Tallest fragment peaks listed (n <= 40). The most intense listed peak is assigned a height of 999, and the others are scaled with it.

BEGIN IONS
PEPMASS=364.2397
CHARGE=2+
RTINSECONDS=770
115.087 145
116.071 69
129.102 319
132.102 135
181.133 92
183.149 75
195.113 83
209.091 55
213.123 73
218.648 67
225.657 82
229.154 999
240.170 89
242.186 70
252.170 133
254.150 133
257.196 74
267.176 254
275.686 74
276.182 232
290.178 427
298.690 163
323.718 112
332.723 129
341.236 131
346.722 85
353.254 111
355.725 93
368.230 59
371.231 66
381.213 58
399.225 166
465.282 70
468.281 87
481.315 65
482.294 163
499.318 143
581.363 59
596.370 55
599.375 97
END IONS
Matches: {"VIGTKPI": "moderate, 70%"}
Neutral mass: 726.465 Da
Fragment assignments: 132.102 is y1; 229.154 is y2; 242.186 is a3; 252.170 is b3-H2O; 290.178 is b6-NH3++; 298.690 is b6++; 355.725 is parent-NH3++; 371.231 is b4; 481.315 is b5-H2O; 482.294 is b5-NH3; 499.318 is b5; 596.370 is b6

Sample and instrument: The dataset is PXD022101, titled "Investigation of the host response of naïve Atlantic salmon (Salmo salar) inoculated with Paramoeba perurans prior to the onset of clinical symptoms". The sample comes from Salmo salar. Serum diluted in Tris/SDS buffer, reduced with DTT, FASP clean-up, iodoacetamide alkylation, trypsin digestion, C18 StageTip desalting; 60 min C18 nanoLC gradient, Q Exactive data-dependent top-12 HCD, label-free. Conditions of this sample: material: blood serum. Protease used: trypsin. Spectra were recorded on Q Exactive using HCD fragmentation.